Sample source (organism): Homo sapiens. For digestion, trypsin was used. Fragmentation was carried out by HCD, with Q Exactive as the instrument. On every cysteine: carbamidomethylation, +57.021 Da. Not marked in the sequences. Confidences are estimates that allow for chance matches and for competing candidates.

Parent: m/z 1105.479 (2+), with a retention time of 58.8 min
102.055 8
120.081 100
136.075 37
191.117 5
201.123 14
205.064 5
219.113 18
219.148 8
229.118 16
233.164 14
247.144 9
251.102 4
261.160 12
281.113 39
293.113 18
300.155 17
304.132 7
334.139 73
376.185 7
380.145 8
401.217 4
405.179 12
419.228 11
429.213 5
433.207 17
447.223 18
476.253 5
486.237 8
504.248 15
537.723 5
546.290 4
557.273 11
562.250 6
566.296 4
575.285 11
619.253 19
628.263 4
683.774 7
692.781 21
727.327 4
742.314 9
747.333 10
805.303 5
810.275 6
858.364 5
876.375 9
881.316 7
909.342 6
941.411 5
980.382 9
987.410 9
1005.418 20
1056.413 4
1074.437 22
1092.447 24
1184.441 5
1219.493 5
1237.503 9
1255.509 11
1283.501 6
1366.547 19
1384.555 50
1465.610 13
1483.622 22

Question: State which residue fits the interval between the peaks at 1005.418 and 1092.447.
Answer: For a gap of 87.029, the match is serine (S), with residue mass 87.032.

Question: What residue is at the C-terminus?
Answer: Aspartate, D.

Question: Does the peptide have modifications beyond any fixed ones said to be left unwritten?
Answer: Yes. To be listed: oxidation on M4.

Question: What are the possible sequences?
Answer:
  TVGM(+15.99)VAGDEESYEVFADLFD (high)

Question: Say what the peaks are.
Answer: [(102.055, "immonium E"), (120.081, "immonium F"), (136.075, "immonium Y"), (191.117, "internal FA-CO"), (201.123, "b2"), (205.064, "internal GM(+15.99)"), (219.113, "internal FA"), (219.148, "internal VF-CO"), (229.118, "internal EV"), (233.164, "internal LF-CO"), (247.144, "internal VF"), (251.102, "internal SY"), (261.160, "internal LF"), (281.113, "y2"), (293.113, "internal YE"), (300.155, "internal ADL"), (304.132, "internal VGM(+15.99)"), (334.139, "internal FAD"), (376.185, "y3-H2O"), (380.145, "internal ESY"), (405.179, "b4"), (433.207, "internal VFAD"), (447.223, "internal EVFA"), (476.253, "a5"), (486.237, "b5-H2O"), (504.248, "b5"), (557.273, "b6-H2O"), (562.250, "y5-H2O"), (575.285, "b6"), (727.327, "y6"), (747.333, "b8"), (858.364, "b9-H2O"), (876.375, "b9"), (987.410, "b10-H2O"), (1005.418, "b10"), (1074.437, "b11-H2O"), (1092.447, "b11"), (1237.503, "b12-H2O"), (1255.509, "b12"), (1366.547, "b13-H2O"), (1384.555, "b13"), (1465.610, "b14-H2O"), (1483.622, "b14")]

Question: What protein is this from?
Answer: Creatine kinase S-type, mitochondrial (CKMT2, P17540), residues 105 to 124.

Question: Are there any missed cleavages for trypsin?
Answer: Zero missed sites.